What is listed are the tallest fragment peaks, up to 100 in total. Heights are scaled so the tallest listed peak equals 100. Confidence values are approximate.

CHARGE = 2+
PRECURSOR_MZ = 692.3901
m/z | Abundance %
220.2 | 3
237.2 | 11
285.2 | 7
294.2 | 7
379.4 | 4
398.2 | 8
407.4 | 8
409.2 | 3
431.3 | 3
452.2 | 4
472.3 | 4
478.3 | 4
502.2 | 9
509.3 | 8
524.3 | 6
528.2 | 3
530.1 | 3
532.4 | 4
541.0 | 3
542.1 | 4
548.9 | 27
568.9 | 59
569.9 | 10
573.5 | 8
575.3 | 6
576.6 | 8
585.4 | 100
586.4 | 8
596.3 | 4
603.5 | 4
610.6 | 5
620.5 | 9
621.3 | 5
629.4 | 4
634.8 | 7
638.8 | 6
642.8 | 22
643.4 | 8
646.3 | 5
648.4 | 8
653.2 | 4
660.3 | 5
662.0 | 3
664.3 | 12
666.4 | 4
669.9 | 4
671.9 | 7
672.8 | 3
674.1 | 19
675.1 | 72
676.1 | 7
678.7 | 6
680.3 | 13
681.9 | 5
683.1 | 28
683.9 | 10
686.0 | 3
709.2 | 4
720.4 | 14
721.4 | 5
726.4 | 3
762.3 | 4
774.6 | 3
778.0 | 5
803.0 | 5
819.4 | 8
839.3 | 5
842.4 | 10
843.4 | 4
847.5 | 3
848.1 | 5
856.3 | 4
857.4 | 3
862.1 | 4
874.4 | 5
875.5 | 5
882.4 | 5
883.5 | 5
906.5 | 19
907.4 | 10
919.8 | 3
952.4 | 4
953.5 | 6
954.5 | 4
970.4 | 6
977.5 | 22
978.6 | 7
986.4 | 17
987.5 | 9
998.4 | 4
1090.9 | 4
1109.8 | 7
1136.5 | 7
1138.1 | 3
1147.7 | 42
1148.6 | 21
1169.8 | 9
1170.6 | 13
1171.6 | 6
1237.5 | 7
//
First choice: VHGLASVFAAGVQK, very strong
Modifications: none | Elemental formula: C63H102N18O17 | Mass error: -1.0 ppm | Observed mass: 1382.766 Da
What each peak is: 237.2 -> b2; 294.2 -> b3; 407.4 -> b4; 431.3 -> y4; 478.3 -> b5; 502.2 -> y5; 573.5 -> y6; 642.8 -> y13++; 646.3 -> b7-H2O; 664.3 -> b7; 720.4 -> y7; 721.4 -> y7 iso1; 819.4 -> y8; 882.4 -> b9; 906.5 -> y9; 907.4 -> y9 iso1; 953.5 -> b10; 954.5 -> b10 iso1; 977.5 -> y10; 978.6 -> y10 iso1; 1147.7 -> y12; 1148.6 -> y12 iso1

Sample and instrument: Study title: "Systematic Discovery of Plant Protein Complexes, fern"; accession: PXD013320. The material is from Ceratopteris richardii. Conditions of this sample: run type: fraction series; material: frond extract; extract: native extract, size exclusion chromatography. Digestion of the proteins employed trypsin. The mass spectrometer was Orbitrap Fusion. Low-resolution MS/MS; allow 0.5 m/z on fragment masses.